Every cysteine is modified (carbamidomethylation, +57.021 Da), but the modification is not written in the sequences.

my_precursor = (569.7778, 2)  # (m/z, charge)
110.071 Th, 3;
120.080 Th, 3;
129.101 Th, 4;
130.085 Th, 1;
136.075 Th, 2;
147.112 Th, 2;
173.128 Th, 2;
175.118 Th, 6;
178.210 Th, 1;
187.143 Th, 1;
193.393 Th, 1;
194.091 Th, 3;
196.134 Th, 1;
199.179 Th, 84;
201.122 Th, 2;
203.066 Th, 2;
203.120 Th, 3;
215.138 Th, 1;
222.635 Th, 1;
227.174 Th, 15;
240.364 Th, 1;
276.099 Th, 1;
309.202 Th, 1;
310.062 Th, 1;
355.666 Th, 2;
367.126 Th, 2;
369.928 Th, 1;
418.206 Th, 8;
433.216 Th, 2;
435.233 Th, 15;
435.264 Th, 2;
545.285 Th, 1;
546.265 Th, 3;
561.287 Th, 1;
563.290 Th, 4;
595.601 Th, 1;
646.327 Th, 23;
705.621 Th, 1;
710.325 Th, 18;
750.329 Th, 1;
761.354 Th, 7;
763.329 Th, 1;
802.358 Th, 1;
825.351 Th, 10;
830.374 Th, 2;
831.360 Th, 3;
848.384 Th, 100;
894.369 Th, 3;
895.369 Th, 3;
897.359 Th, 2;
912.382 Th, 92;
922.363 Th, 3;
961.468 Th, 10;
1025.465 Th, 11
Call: IISDM[Oxidation]QPYR
Assignment confidence: confident
Mods: oxidation on M5
Backbone bonds with an ion: 7 of 8
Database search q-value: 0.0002
Source protein: Tagaturonate reductase (Fjoh_4259, A5FC00)
Species: Flavobacterium johnsoniae
Neutral mass: 1137.541 Da
Order not fixed by the main ion series: P7-Y8
Interpreted peaks:
848.384	y7-CH4SO
912.382	y7
199.179	a2
646.327	y5-CH4SO
710.325	y5
435.233	y3
227.174	b2
1025.465	y8
825.351	y6
961.468	y8-CH4SO
418.206	y3-NH3
761.354	y6-CH4SO
175.118	y1
563.290	y4
895.369	y7-H2O isotope
894.369	y7-H2O
546.265	y4-NH3
136.075	Y immonium
173.128	IS-CO internal
201.122	IS internal
355.666	y5++
203.066	SD internal
276.099	M[Oxidation]Q internal

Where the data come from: The biological source of the sample is Flavobacterium johnsoniae UW101. The sample: strain: UW101; material: soluble fraction; extract: SDS-PAGE gel bands, trypsin digest. Digest: trypsin. Measurements were performed with Orbitrap Fusion Lumos as the instrument.